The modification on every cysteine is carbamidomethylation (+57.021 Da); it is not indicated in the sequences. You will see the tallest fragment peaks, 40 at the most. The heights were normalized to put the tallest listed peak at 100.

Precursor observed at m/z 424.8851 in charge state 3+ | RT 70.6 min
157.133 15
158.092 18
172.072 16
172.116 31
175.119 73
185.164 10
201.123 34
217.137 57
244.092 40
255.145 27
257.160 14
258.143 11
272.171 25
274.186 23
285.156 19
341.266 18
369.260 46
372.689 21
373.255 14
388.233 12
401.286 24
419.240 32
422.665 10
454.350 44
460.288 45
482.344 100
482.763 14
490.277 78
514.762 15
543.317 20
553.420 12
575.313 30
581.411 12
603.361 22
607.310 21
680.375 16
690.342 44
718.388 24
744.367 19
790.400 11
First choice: MLGNLHALM[Oxidation]EK (90%)
Molecular formula: C54H93N15O16S2 | Precursor mass error: -2.5 ppm | Explained intensity: 17% | Bond coverage: 3 of 10 | Source protein: Taurine--pyruvate aminotransferase (tpa, Q5LVM7) | Protein positions: 365-375 | Species: Ruegeria pomeroyi
Fragment ions: {"607.31": "y5", "744.37": "y6", "372.69": "y6^2", "514.76": "y9^2", "258.14": "y2-H2O", "543.32": "y5-CH4SO", "680.38": "y6-CH4SO", "482.76": "y9-CH4SO^2", "217.14": "a2"}
Another precursor seems to contribute: RVILVDDSVVR, charge 3, m/z 424.25; its peaks: y1 175.12, y2 274.19, b3 369.26, y3 373.26, y4 460.29, b4 482.34, y5 575.31, b5 581.41, y6 690.34

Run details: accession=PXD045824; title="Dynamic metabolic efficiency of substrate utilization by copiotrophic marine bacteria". The study's record names Alteromonas macleodii and Ruegeria pomeroyi DSS-3. The sample: strain: DSS-3; material: cells; medium: acetate. Proteolysis: trypsin. MS instrument: Orbitrap Fusion.